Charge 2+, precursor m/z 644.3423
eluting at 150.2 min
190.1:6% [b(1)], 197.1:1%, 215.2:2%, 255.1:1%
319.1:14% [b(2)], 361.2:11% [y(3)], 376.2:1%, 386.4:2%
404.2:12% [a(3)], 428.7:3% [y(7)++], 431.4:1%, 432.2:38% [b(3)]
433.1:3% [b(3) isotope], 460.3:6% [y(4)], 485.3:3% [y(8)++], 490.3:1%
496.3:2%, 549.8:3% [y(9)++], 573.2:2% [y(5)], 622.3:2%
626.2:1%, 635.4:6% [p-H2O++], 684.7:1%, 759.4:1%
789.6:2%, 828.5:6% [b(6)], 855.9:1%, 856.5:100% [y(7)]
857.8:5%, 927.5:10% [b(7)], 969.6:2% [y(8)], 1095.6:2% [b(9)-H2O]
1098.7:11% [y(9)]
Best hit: (+42.01)-M(+15.99)EIPWIVSVR
Probability correct: 0.99
Competing matches: none in contention
PTMs: acetylation on the N-terminus and oxidation on M1
Theoretical neutral mass: 1286.6693 Da
Backbone bonds with an ion: 6 of 9
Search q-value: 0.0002
Neutral mass: 1286.670 Da

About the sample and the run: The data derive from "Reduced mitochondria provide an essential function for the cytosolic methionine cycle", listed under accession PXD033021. The sample was prepared from Paratrimastix pyriformis. Experimental condition: material: cells; tmt channels: differential centrifugation subcellular fractions (LOPIT). Proteolytic enzyme: trypsin. Acquisition: CID on Orbitrap Fusion. Expect fragment mass errors of up to 0.5 m/z.